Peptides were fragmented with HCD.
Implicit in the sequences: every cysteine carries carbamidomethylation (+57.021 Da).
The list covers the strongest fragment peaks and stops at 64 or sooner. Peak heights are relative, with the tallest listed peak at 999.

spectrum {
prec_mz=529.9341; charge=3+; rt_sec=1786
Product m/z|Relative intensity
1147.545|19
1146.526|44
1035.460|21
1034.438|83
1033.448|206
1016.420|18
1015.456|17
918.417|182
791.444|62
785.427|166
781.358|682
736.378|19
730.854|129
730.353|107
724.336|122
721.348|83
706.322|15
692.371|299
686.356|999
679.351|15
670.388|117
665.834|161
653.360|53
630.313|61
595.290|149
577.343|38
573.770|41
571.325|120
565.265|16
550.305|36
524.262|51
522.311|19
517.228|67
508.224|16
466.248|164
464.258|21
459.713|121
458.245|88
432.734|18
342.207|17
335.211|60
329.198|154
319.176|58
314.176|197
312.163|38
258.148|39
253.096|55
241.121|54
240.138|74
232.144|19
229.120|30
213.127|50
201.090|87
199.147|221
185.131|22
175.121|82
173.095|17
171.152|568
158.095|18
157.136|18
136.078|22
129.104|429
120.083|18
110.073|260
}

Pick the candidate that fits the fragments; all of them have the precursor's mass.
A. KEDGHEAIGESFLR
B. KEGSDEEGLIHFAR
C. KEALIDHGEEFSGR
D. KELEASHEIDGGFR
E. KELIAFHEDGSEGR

Best fit: C
Matched b and y ions: 5 for A, 5 for B, 19 for C, 4 for D and 7 for E.

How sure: very strong
Labelled peaks:
175.121	y1
232.144	y2
319.176	y3
466.248	y4
595.290	y5
724.336	y6
781.358	y7
918.417	y8
459.713	y8^2
1033.448	y9
517.228	y9^2
1146.526	y10
573.770	y10^2
630.313	y11^2
665.834	y12^2
730.353	y13^2
258.148	b2
670.388	b6
432.734	b8^2
158.095	y1-NH3
706.322	y6-H2O
1016.420	y9-NH3
508.224	y9-H2O^2
721.348	y13-H2O^2
240.138	b2-H2O
241.121	b2-NH3
312.163	b3-NH3
213.127	b4-NH3^2
653.360	b6-NH3
524.262	p-NH3^3
157.136	int. AL-CO
173.095	int. EA-CO
185.131	int. AL
201.090	int. EA
229.120	int. ID
253.096	int. DH
314.176	int. EAL
342.207	int. LID
110.073	H immonium
120.083	F immonium
730.854	y13^2 13C